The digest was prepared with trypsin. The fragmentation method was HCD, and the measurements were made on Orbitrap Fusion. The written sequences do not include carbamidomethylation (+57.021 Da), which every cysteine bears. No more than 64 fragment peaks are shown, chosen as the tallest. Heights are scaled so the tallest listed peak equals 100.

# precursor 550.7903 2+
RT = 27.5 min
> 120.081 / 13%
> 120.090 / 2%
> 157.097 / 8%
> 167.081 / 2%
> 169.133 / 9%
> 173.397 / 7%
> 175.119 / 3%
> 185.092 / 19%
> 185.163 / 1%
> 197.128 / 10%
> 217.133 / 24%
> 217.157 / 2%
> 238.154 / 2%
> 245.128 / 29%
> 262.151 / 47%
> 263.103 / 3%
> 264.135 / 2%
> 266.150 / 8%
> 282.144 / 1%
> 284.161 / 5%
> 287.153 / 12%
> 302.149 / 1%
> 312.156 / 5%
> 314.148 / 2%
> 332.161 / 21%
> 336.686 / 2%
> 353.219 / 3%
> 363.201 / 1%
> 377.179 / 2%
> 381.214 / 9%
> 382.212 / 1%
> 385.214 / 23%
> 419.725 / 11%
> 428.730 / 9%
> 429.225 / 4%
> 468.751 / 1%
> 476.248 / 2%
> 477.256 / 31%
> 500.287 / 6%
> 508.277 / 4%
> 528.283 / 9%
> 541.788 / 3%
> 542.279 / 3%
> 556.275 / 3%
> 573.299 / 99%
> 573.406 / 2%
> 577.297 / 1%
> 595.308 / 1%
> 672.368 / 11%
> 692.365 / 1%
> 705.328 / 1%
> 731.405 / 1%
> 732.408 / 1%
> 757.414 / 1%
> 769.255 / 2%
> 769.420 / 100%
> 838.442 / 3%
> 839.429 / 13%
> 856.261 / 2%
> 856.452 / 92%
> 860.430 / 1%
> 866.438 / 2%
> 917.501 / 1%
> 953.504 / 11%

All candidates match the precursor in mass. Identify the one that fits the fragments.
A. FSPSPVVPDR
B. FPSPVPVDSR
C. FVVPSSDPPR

B

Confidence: 0.99
Fragment ions:
769.420: y7
573.299: y5
856.452: y8
262.151: y2
477.256: y9^2
245.128: b2
217.133: a2
385.214: y7^2
332.161: b3
185.092: internal PS
839.429: b8
120.081: imm(F)
287.153: y5^2
953.504: y9
672.368: y6
419.725: y8-H2O^2
197.128: internal PV
428.730: y8^2
169.133: internal PV-CO
381.214: internal PSPV
528.283: b5
157.097: internal PS-CO
266.150: internal SPV-H2O
500.287: a5
312.156: internal PVD
284.161: internal SPV
508.277: internal PVPVD
838.442: y8-H2O
541.788: parent-H2O^2
542.279: parent-NH3^2
556.275: y5-NH3
175.119: y1
264.135: internal PSP-H2O
377.179: y3
476.248: y4
167.081: internal PS-H2O
336.686: y6^2
314.148: b3-H2O
282.144: internal PSP
595.308: internal PVPVDS